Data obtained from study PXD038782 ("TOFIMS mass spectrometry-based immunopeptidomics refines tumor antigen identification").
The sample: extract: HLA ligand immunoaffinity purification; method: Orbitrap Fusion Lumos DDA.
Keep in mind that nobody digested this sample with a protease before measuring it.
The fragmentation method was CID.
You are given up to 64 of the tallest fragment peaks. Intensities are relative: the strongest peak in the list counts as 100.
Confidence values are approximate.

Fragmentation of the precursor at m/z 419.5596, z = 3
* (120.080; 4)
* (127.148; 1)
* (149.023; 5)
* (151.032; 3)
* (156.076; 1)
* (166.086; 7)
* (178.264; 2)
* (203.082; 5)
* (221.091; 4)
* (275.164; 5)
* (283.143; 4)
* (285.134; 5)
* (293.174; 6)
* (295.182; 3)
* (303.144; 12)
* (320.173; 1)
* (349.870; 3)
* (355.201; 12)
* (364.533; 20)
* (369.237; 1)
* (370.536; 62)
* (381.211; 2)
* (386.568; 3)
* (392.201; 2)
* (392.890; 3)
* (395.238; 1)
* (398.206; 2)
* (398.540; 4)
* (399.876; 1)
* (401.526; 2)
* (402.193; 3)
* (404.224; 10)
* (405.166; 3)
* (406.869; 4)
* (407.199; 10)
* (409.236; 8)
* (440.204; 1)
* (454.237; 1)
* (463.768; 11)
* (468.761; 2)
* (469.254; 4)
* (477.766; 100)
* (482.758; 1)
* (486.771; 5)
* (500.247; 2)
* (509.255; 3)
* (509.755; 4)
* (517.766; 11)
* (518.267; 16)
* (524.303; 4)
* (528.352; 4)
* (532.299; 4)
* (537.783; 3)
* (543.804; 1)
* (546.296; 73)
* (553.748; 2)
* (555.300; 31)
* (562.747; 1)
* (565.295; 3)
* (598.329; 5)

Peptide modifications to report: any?
Nope.

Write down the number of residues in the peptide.
Its length is 9 residues.

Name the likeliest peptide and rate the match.
RYLRVEHHF
Probability: 99%

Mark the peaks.
477.766 b7++; 546.296 b8++; 303.144 y2; 409.236 b6++; 166.086 y1; 285.134 y2-H2O; 469.254 y7++; 120.080 immonium F; 537.783 b8-NH3++; 295.182 b4++; 468.761 b7-H2O++; 440.204 y3; 320.173 b2